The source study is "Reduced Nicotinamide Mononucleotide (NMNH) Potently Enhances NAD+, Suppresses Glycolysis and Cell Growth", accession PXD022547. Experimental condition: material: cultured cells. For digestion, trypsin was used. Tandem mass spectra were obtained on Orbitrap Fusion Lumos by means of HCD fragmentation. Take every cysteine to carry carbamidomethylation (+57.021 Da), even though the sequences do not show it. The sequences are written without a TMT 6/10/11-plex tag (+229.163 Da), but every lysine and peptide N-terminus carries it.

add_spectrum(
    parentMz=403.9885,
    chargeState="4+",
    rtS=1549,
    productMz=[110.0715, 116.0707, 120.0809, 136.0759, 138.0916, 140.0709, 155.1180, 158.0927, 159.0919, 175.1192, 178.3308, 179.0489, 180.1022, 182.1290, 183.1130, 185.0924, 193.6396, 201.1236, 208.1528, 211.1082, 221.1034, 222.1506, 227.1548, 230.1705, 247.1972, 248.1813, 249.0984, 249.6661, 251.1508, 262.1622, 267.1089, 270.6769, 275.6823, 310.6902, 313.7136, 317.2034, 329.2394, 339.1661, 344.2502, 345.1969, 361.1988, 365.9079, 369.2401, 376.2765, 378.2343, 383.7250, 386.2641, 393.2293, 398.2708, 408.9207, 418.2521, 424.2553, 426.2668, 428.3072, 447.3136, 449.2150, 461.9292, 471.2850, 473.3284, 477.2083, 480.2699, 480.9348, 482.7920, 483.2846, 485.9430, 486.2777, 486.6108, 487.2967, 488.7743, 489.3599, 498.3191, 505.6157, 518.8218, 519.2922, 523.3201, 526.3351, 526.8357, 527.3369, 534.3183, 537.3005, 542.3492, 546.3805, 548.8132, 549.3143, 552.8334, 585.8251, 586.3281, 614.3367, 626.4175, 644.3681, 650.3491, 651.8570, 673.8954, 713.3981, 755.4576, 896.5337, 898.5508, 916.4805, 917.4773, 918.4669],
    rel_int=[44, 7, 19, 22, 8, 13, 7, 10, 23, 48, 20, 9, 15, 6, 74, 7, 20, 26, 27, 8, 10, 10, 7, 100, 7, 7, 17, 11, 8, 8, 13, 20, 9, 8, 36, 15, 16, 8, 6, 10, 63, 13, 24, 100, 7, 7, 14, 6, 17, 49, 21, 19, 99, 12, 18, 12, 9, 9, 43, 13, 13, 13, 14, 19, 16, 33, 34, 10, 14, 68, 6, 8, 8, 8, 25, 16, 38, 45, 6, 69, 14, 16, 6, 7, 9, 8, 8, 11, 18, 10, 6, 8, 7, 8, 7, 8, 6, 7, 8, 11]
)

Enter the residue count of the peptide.
The peptide has 9 residues.

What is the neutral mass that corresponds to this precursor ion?
Mass (neutral) 1611.925 Da, computed as (m/z − 1.00728) × 4.

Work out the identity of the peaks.
- y1-NH3, 158.09
- imm(W), 159.09
- y1, 175.12
- b1 2+, 193.64
- b2 2+, 222.15
- intact tag, 230.17
- b3-NH3 2+, 262.16
- b3 2+, 270.68
- b4-NH3 2+, 310.69
- y2, 361.20
- b5 2+, 383.73
- b7 3+, 418.25
- y4 2+, 424.26
- b2-NH3, 426.27
- y5 2+, 488.77
- b3-NH3, 523.32
- y6 2+, 537.30
- y7 2+, 585.83
- y7 2+ isotope, 586.33
- y8 2+, 614.34

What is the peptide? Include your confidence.
RGPPEKEWR
Conf.: 0.99

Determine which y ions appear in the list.
y1, y2, y4, y5, y6, y7 and y8.

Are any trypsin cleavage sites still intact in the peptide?
The enzyme failed to cut after R1 and K6, giving a count of 2.

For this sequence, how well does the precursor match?
Calculated m/z: 403.9886; error: -0.1 ppm.

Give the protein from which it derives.
Eukaryotic translation initiation factor 3 subunit A (EIF3A, Q14152), residues 911 to 919.